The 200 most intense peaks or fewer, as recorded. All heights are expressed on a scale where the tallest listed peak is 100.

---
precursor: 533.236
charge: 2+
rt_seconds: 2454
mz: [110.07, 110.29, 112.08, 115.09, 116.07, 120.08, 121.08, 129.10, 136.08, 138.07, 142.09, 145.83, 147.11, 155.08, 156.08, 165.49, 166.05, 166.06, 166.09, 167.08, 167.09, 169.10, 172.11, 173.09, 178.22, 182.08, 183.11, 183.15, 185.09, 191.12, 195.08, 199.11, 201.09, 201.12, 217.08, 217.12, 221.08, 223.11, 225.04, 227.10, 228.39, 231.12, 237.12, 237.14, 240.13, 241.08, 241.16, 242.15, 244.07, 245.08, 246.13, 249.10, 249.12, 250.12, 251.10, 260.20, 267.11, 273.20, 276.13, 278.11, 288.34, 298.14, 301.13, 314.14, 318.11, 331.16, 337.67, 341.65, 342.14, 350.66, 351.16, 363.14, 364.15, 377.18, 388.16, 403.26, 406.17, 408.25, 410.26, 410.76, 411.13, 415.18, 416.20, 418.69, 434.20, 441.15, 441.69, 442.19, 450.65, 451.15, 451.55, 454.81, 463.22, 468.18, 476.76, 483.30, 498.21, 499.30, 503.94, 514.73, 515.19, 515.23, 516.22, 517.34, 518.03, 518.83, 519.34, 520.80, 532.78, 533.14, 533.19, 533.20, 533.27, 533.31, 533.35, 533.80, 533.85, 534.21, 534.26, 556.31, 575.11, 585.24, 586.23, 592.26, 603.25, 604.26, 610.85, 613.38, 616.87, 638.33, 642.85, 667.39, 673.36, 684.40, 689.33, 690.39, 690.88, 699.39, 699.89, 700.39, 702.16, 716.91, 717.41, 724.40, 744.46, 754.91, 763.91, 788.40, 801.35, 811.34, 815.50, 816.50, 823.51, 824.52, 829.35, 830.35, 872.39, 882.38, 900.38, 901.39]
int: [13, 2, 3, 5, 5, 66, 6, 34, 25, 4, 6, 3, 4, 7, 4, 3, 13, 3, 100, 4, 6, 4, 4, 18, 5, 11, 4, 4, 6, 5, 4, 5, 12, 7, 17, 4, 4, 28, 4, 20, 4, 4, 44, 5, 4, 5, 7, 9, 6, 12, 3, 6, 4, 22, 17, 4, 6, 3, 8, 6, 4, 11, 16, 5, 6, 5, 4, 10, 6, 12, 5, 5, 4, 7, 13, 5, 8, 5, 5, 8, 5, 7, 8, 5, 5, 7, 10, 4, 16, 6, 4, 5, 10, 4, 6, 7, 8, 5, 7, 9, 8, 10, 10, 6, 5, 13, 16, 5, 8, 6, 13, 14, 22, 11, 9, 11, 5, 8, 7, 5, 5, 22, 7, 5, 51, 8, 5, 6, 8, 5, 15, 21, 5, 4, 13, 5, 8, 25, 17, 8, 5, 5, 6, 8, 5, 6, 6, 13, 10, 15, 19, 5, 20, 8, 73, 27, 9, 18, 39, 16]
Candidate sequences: {"YHSQSPEAF": "firm, 99%"}
Mods: none; Molecular formula: C48H64N12O16; Calculated mass: 1064.4563 Da; Backbone bonds with an ion: 7 of 8; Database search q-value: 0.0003; Source protein: 2-oxoisovalerate dehydrogenase subunit beta, mitochondrial (BCKDHB, P21953); Organism: Homo sapiens; Observed mass: 1064.457 Da
Assigned peaks:
110.07 imm. H
120.08 imm. F
121.08 imm. F isotope
136.08 imm. Y
166.09 y1
167.08 internal-SP-H2O
167.09 y1 isotope
173.09 internal-EA-CO
185.09 internal-SP
199.11 internal-PE-CO
201.09 internal-EA
227.10 internal-PE
237.12 y2
298.14 internal-PEA
301.13 b2
314.14 internal-SPE
341.65 b6-H2O++
342.14 b6-NH3++
350.66 b6++
351.16 b6++ isotope
388.16 b3
406.17 b7-H2O++
415.18 b7++
441.69 b8-H2O++
442.19 internal-QSPE
463.22 y4
498.21 b4-H2O
516.22 b4
585.24 b5-H2O
603.25 b5
604.26 b5 isotope
801.35 a7
811.34 b7-H2O
829.35 b7
830.35 b7 isotope
872.39 a8
882.38 b8-H2O
900.38 b8
901.39 b8 isotope

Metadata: Material from Homo sapiens was analysed. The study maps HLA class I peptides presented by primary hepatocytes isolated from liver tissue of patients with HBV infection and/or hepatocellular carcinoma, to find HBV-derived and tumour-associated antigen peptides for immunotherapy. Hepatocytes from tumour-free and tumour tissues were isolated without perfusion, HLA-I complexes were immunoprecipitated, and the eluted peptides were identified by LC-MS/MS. Recorded for this sample: extract: HLA-I bound peptides (immunoprecipitation). These are peptides measured without any protease digest. Which instrument and fragmentation? Orbitrap Fusion Lumos and HCD.